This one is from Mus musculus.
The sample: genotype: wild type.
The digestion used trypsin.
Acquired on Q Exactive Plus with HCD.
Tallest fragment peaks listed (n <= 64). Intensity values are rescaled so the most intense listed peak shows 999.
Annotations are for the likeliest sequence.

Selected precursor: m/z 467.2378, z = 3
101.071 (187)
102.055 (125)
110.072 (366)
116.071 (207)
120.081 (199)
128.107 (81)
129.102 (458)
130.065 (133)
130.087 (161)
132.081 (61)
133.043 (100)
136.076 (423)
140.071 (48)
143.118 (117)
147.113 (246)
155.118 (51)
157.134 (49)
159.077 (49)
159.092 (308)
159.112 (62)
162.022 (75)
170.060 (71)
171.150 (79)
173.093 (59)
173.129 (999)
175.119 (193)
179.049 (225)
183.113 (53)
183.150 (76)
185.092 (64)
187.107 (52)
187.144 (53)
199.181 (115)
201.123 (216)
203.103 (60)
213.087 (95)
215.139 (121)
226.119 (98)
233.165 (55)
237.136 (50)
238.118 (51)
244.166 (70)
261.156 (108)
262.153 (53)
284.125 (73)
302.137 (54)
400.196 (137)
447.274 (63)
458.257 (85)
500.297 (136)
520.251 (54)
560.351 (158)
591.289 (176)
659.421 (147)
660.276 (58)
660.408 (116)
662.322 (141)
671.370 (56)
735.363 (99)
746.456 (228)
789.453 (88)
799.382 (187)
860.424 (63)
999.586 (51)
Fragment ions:
  147.113 y1 +K
  261.156 y2 +N
  591.289 y5 +SGW
  662.322 y6 +A
  799.382 y7 +H
  400.196 y7 2+
  201.123 b2 +TV
  129.102 y1-H2O
  130.087 y1-NH3
  183.113 b2-H2O
  173.129 a2
  284.125 internal-ETA-H2O
  302.137 internal-ETA
  102.055 imm. E
  110.072 imm. H
  159.092 imm. W
Peptide candidates: {"TVETAVHASGWNK": "99%"}
Modifications: none | Calculated mass: 1398.6892 Da | Precursor error: +1.7 ppm | Intensity explained: 44% | Bond coverage: 6 of 12 | Protein's organism: Mus musculus | Neutral mass: 1398.692 Da | Termini: one end was not made by the enzyme | Residues the ladder does not order: T1-V2, E3-V6, S9-W11